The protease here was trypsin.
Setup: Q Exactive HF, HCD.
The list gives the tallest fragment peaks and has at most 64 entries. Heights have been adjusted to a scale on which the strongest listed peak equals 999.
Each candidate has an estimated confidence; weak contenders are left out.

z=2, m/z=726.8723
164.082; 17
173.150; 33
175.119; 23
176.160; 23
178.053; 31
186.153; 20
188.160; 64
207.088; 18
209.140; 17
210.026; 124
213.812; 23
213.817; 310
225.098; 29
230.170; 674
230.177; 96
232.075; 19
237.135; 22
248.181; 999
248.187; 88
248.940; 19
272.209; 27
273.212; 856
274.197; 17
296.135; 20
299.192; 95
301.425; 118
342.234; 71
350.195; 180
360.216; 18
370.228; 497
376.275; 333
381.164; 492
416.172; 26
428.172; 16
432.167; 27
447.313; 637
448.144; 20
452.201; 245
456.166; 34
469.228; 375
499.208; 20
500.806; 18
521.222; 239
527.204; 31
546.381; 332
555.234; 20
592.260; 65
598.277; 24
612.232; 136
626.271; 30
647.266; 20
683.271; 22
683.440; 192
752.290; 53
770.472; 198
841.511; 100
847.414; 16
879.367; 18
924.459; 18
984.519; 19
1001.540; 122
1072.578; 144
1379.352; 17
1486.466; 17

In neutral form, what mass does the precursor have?
1451.730 Da, from (m/z − 1.00728) × 2.

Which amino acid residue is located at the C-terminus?
Lysine, symbol K.

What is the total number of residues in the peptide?
9 residues in total.

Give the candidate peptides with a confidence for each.
1) [+229.1629]-C[+47.9847]AC[+57.0215]ASHVAK[+229.1629] (90%)

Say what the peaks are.
230.170: tag ion
296.135: int(ASH)
376.275: y1
381.164: b1
447.313: y2
452.201: b2
456.166: int(C[+57.0215]ASH)
546.381: y3
612.232: b3
683.271: b4
683.440: y4
752.290: b5-H2O
770.472: y5
841.511: y6
984.519: y7-NH3
1001.540: y7
1072.578: y8

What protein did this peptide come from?
Drebrin (Dbn1, Q9QXS6), residues 96 to 104.

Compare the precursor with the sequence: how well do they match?
m/z calculated: 726.8706. Resulting error: +2.3 ppm.

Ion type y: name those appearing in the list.
y1, y2, y3, y4, y5, y6, y7 and y8.

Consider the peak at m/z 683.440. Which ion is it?
Ion: y4. m/z: 683.440. Corresponds to the last 4 residues (HVAK), charge 1+.